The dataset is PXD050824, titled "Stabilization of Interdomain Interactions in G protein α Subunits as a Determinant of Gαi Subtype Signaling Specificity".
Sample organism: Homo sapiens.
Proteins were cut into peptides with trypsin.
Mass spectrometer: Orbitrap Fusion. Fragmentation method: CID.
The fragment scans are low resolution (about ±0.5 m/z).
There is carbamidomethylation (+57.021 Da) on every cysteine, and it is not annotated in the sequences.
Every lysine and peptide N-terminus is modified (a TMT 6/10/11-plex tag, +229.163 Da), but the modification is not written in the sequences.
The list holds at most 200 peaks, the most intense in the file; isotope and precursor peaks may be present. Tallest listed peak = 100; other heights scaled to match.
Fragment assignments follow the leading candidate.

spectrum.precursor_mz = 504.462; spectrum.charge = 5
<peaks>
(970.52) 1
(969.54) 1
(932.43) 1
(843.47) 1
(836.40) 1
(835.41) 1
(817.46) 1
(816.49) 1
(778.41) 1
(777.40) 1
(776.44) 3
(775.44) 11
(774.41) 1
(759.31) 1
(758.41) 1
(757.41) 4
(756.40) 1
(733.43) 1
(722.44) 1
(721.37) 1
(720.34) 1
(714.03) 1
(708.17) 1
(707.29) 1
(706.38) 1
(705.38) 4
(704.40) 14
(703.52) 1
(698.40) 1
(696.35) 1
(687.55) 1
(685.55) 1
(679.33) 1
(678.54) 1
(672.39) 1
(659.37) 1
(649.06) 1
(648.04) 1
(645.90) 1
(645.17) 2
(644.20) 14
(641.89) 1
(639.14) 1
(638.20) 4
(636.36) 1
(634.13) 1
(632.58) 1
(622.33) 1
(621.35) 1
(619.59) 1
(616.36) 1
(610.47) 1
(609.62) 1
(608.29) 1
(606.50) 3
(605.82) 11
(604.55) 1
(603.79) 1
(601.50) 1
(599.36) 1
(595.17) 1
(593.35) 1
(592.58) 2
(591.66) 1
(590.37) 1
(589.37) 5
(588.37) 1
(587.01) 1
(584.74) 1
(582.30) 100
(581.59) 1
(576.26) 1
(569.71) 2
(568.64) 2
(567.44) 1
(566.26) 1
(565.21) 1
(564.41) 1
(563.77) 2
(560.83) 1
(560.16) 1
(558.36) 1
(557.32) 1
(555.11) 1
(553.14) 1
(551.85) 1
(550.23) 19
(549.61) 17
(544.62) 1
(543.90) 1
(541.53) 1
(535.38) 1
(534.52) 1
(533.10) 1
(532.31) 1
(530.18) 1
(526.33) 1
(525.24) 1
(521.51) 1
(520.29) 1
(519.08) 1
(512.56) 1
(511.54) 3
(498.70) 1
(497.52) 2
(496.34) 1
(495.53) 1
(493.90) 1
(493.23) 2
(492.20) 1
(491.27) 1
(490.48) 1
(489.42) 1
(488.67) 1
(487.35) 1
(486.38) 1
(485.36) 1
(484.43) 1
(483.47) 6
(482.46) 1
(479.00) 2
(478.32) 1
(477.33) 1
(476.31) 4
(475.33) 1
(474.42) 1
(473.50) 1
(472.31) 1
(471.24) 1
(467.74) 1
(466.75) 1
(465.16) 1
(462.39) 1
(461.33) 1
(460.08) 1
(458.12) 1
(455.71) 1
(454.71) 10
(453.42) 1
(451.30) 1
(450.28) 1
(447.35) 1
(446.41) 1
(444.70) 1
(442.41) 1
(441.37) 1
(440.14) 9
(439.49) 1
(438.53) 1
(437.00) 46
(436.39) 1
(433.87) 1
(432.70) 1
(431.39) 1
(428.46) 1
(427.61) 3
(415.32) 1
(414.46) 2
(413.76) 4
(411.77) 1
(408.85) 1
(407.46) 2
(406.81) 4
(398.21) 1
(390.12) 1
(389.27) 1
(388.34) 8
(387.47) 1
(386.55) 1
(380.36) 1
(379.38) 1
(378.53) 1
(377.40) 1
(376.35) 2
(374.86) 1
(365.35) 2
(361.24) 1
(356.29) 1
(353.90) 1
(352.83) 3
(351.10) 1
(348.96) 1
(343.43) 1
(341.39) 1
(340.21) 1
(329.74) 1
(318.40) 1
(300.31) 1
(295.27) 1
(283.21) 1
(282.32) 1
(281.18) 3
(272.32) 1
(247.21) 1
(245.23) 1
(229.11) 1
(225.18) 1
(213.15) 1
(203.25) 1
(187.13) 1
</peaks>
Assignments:
y1	376.35
y1 isotope	377.40
y4 2+	406.81
b6 2+	437.00
y9 3+	440.14
b2	476.31
b2 isotope	477.33
y11 3+	511.54
y12 3+	549.61
y13 3+	582.30
b3	589.37
b3 isotope	590.37
y14 3+	605.82
y15 3+	644.20
b4	704.40
b4 isotope	705.38
b5	775.44
b5 isotope	776.44
Shortlist:
* MDIDAPDVDVHGPDWHLK (99%)
Theoretical neutral mass: 2517.2728 Da | Bond coverage: 9 of 17 | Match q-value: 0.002 | Source protein: Neuroblast differentiation-associated protein AHNAK (AHNAK, Q09666) | Species: Homo sapiens | Neutral mass: 2517.274 Da | Order not shown by the fragments: M1-D2, V8-D9, V10-D14, W15-L17